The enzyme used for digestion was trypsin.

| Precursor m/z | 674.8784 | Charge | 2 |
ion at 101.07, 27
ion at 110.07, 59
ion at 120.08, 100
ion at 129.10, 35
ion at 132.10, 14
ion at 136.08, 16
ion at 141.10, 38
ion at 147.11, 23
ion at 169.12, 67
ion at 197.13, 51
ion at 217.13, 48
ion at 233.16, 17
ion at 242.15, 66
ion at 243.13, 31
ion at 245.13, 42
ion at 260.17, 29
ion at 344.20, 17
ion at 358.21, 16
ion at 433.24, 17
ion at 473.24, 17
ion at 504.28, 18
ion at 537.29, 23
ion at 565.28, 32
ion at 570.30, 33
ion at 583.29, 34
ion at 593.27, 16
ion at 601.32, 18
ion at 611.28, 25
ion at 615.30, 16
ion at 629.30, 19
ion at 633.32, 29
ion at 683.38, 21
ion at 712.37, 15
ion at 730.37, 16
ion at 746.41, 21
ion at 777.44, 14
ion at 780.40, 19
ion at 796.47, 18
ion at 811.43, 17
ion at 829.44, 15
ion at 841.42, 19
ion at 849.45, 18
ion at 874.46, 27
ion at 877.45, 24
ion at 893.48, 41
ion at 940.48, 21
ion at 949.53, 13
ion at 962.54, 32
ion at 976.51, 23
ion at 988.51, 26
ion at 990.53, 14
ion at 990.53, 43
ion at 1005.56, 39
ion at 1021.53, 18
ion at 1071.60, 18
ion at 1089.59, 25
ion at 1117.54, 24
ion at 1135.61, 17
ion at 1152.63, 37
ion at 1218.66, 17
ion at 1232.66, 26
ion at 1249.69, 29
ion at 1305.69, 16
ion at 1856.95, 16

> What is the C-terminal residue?
The residue is leucine or isoleucine (L/I).

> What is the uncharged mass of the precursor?
Take the m/z, subtract 1.00728, multiply what remains by 2, and you get 1347.742 Da.

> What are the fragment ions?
{"imm(Q)": 101.07, "imm(F)": 120.08, "y1": 132.10, "b2": 197.13, "y2-H2O": 242.15, "b3": 344.20, "b6-NH3": 683.38, "int PFLDKE": 730.37, "y6": 777.44, "b7-H2O": 811.43, "b7": 829.44, "y7-H2O": 874.46, "b8": 976.51, "y8": 1005.56, "b9-H2O": 1071.60, "b9": 1089.59, "y9-NH3": 1135.61, "y9": 1152.63, "y10-NH3": 1232.66, "y10": 1249.69}

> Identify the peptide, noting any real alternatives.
{"VPFLDKEFLQL": "99%"}

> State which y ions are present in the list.
y1, y6, y8, y9 and y10.